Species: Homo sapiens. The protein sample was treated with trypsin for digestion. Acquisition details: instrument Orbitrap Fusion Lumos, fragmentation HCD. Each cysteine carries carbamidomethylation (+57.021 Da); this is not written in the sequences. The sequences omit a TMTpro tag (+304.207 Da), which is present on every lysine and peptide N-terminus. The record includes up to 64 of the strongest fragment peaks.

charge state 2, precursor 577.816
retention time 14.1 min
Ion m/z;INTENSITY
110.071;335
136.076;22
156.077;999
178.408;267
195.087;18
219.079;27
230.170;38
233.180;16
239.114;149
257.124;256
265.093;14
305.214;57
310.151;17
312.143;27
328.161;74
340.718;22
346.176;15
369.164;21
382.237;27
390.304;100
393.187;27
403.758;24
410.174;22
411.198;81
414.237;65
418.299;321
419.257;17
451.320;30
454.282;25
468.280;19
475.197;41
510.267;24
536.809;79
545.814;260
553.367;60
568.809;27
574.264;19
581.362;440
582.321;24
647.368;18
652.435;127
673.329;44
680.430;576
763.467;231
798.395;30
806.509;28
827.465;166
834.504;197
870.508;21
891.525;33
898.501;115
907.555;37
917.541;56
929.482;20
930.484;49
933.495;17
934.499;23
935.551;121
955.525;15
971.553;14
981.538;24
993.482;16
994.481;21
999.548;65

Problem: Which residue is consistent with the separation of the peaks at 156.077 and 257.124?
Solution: Observed difference: 101.047. Matching residue: threonine (T). Residue mass: 101.048.

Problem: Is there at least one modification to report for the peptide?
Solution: Yes - oxidation on M4.

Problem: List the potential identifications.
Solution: IYVM[Oxidation]ATH
P(correct): 0.99
Other possibilities: n/a

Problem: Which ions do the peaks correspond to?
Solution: 110.071 imm(H), 136.076 imm(Y), 156.077 y1, 219.079 internal M[Oxidation]A, 239.114 y2-H2O, 257.124 y2, 305.214 whole tag, 310.151 y3-H2O, 328.161 y3, 369.164 y6++, 390.304 a1, 410.174 internal YVM[Oxidation], 411.198 y4-CH4SO, 418.299 b1, 475.197 y4, 510.267 y5-CH4SO, 545.814 precursor-CH4SO++, 553.367 a2, 568.809 precursor-H2O++, 574.264 y5, 581.362 b2, 652.435 a3, 673.329 y6-CH4SO, 680.430 b3, 763.467 b4-CH4SO, 827.465 b4, 834.504 b5-CH4SO, 870.508 a5, 898.501 b5, 935.551 b6-CH4SO, 971.553 a6, 981.538 b6-H2O, 999.548 b6